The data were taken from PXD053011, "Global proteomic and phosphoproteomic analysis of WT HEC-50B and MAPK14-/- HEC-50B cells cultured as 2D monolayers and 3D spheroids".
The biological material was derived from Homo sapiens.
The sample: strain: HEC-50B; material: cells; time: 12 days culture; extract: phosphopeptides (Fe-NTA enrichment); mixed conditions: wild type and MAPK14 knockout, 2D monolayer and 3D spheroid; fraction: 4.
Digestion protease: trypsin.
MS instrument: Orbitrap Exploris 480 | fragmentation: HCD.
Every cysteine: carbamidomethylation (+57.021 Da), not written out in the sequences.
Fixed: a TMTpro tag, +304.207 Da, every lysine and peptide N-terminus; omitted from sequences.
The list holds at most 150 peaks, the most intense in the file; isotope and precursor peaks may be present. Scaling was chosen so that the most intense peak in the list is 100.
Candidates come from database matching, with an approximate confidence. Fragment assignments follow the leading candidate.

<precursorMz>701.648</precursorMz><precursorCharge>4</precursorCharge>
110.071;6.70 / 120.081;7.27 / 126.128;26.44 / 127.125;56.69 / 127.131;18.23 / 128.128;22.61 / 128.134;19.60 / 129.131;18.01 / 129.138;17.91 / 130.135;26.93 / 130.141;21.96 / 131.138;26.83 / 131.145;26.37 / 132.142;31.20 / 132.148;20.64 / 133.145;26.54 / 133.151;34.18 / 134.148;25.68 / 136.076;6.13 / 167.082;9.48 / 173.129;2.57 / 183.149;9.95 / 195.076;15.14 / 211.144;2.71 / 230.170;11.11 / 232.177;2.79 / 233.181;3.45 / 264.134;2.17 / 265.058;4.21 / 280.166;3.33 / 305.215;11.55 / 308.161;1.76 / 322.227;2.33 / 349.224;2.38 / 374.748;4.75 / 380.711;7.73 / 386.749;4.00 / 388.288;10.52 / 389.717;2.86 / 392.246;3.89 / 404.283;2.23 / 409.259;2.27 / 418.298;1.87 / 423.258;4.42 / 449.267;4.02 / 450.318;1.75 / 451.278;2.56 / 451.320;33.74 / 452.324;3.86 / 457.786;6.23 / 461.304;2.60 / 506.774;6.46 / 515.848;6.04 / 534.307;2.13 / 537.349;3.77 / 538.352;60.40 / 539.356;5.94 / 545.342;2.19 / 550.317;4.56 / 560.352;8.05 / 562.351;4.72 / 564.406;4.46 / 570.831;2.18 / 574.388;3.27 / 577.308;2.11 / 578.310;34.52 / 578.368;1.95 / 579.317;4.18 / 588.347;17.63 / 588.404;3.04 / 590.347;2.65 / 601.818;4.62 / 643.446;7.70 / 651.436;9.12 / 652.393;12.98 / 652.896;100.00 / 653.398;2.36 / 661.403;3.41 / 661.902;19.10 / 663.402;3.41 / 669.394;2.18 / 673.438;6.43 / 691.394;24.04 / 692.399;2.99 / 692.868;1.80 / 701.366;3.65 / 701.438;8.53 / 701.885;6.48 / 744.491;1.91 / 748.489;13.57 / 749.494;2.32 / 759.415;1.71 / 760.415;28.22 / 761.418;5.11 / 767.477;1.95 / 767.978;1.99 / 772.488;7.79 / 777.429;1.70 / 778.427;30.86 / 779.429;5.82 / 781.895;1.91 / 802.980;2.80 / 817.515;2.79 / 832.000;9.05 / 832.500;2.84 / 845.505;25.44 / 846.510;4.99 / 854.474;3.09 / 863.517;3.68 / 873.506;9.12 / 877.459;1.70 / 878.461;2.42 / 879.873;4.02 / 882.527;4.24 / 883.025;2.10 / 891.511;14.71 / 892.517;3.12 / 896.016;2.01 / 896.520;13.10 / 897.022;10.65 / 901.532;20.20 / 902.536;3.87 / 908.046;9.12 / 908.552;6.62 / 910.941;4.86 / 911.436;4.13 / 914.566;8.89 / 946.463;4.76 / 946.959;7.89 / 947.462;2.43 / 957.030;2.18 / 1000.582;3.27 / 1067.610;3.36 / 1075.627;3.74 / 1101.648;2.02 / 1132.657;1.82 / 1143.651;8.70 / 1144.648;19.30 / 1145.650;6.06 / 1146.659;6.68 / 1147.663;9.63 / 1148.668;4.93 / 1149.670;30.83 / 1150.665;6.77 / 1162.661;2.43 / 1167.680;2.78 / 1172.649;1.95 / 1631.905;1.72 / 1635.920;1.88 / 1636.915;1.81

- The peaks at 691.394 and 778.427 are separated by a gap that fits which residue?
  The gap comes to 87.033. The residue that fits is serine (S), residue mass 87.032.

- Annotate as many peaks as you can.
  y1 +K at 451.320, y2 +S at 538.352, y3 +I at 651.436, y4 +P at 748.489, y4^2+ at 374.748, y6^2+ +PS[Phospho] at 506.774, y11^2+ at 957.030, b1 +S at 392.246, b2 +G at 449.267, b3 +E at 578.310, b4 +I at 691.394, b5 +S at 778.427, b6 +L at 891.511, b8 +PI at 1101.648, b9^2+ +K at 767.477, b10^2+ +E at 832.000, b11^2+ +E at 896.520, y5-H3PO4 at 817.515, y5-H3PO4^2+ at 409.259, y6-H3PO4 at 914.566, y6-H3PO4^2+ at 457.786, y8-H3PO4 at 1172.649, y9-H3PO4^2+ at 802.980, y11-H3PO4^2+ at 908.046, b5-H2O at 760.415, b6-H2O at 873.506, a3 at 550.317, a4 at 663.402, a6 at 863.517, int PIK at 643.446, int PIKE at 772.488, int PIKEE at 901.532, intact tag at 305.215, reporter ion at 126.128, reporter ion at 127.125, reporter ion at 127.131, reporter ion at 128.128, reporter ion at 128.134, reporter ion at 129.131, reporter ion at 129.138, reporter ion at 130.135, reporter ion at 130.141, reporter ion at 131.138, reporter ion at 131.145, reporter ion at 132.142, reporter ion at 132.148, reporter ion at 133.145, reporter ion at 133.151, reporter ion at 134.148, y1 M+1 at 452.324, y2 M+1 at 539.356, b3 M+1 at 579.317, b4 M+1 at 692.399, y4 M+1 at 749.494, b5-H2O M+1 at 761.418, b9^2+ M+1 at 767.978, b5 M+1 at 779.429, b10^2+ M+1 at 832.500, b6 M+1 at 892.517, b11^2+ M+1 at 897.022, int PIKEE M+1 at 902.536, y11-H3PO4^2+ M+1 at 908.552

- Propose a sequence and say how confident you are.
  SGEISLPIKEEPS[Phospho]PISK
Certainty: very high, 99%
Alternatives: n/a

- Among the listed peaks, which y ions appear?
  y1, y2, y3, y4, y6 and y11.

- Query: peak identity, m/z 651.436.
  m/z 651.436 = y3; the last 3 residues (ISK), charge 1+.